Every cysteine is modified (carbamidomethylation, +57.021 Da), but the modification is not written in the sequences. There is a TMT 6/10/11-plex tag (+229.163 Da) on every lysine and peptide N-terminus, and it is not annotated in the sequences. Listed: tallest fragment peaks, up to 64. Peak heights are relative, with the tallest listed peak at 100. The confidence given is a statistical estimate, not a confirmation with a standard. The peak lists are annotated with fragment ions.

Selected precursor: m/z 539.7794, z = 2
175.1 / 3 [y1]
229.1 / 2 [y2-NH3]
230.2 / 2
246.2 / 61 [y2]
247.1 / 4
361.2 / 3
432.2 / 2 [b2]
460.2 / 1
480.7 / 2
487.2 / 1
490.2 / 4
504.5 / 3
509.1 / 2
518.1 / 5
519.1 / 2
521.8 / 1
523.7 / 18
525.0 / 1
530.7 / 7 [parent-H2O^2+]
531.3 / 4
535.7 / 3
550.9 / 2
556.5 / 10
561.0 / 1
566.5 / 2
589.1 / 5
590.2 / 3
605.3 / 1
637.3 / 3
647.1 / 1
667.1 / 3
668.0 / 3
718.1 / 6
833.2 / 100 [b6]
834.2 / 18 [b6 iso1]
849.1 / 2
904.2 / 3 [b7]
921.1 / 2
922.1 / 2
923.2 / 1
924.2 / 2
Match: MASAQDAR (confidence 99%)
Precursor mass error: +0.2 ppm
Explained intensity: 65%
Bond coverage: 3 of 7
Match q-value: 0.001

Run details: The biological source of the sample is Mus musculus. Proteins were proteolysed with trypsin. Which fragmentation method? CID. MS2 resolution: low (0.5 m/z tolerance).